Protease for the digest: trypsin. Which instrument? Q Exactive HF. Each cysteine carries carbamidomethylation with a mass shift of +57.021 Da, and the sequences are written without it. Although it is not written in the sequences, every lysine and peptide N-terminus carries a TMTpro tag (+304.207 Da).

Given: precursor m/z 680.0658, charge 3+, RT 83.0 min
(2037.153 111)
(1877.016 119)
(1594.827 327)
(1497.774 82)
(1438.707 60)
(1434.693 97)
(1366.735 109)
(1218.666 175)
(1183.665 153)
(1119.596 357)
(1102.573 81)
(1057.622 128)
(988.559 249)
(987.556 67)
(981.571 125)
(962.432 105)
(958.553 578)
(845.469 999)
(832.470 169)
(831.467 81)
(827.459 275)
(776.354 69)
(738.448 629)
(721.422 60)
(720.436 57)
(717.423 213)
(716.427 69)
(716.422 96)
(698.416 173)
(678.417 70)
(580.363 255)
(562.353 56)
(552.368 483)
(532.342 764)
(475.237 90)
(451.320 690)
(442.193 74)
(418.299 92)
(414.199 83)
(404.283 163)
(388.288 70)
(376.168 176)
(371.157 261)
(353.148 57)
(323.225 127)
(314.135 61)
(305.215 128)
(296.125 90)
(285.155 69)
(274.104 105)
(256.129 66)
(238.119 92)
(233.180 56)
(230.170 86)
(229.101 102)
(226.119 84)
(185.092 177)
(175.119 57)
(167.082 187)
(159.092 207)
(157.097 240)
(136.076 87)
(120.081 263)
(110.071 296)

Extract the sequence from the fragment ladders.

Precursor: m/z 680.0658; charge: 3+; neutral mass: 2037.176 Da.

The y ladder begins at 19.018 (water plus a proton) and is read from the C-terminus:
y1 451.320: +432.302 = K(+304.21)
y2 552.368: +101.048 = T
y3 738.448: +186.080 = W
y 981.571: +243.123 = a gap that may be R + S (this step gives no order)
From the last y ion up to MH+: 1056.61 = a gap, left open

The b series goes from the N-terminus, and its starting value is a proton (1.007):
b1 404.283: +403.276 = V with the terminal +304.21
b2 532.342: +128.059 = Q
b4 716.427: +184.085 = a gap that may be P + S (this step gives no order)
b5 845.469: +129.042 = E
b6 958.553: +113.084 = L/I
b7 1057.622: +99.069 = V

The steps fix VQ[184.085]ELV[243.123]WTK, where a mass stands for residues that they leave open. Any L could be I.

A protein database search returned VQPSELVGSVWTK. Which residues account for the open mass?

PS weighs 184.085, for the gap of 184.085.
GSV weighs 243.122, for the gap of 243.123.
Total: 2037.176 Da calculated, 2037.176 Da from the precursor.

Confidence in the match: 0.99
Peak assignments: 451.32 is y_1, 552.37 is y_2, 738.45 is y_3, 981.57 is y_6, 404.28 is b_1, 532.34 is b_2, 716.43 is b_4, 845.47 is b_5, 958.55 is b_6, 1057.62 is b_7, 720.44 is y_3-H2O, 721.42 is y_3-NH3, 698.42 is b_4-H2O, 827.46 is b_5-H2O, 1183.67 is b_9-H2O, 157.10 is internal VG, 167.08 is internal PS-H2O, 185.09 is internal PS, 226.12 is internal QP, 296.13 is internal PSE-H2O, 314.14 is internal PSE, 442.19 is internal QPSE, 159.09 is W immonium, 305.22 is intact tag